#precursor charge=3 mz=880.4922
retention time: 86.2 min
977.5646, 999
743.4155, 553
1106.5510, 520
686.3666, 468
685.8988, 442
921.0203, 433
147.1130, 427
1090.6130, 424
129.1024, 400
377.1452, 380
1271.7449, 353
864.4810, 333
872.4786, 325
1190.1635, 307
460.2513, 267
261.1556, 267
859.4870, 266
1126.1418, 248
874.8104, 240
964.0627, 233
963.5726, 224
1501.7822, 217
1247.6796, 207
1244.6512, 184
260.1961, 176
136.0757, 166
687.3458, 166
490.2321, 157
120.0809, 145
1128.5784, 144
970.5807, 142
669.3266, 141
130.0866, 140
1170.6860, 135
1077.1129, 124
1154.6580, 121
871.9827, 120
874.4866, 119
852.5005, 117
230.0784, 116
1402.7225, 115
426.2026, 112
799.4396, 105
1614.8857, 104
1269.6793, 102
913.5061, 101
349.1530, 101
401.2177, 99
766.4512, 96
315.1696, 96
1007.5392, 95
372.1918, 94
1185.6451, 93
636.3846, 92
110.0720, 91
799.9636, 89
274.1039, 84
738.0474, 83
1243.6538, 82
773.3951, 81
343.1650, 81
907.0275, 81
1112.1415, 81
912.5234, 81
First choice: IRIIAQRIYGADDIELLPEAQNK (prob. 99%)
Formula: C117H195N33O36
Monoisotopic mass: 2638.4442 Da
Intensity explained: 51%
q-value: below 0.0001
Protein match: C-1-tetrahydrofolate synthase, cytoplasmic (Mthfd1, Q922D8)
Position in protein: 826-848
Measured neutral mass: 2638.455 Da
Order taken from the database: I1-R2, I3-D12, P18-E19
Annotation: 129.1024 y1-H2O | 130.0866 y1-NH3 | 136.0757 immonium Y | 147.1130 y1 | 261.1556 y2 | 372.1918 y3-NH3 | 426.2026 internal-PEAQ | 460.2513 y4 | 669.3266 y6-NH3 | 685.8988 b12++ | 743.4155 b13++ | 799.4396 y7 | 799.9636 b14++ | 864.4810 b15++ | 874.4866 parent-H2O+++ | 874.8104 parent-NH3+++ | 912.5234 y8 | 921.0203 b16++ | 977.5646 b17++ | 1090.6130 b19++ | 1126.1418 b20++ | 1154.6580 y10 | 1185.6451 y21++ | 1190.1635 b21++ | 1269.6793 y11

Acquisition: The sample was sourced from Mus musculus. Sample details: strain: C57BL/10J; extract: SDS lysate, MED FASP LysC and trypsin digest. The protein sample was treated with trypsin for digestion. MS2 spectra: HCD, acquired on Q Exactive HF.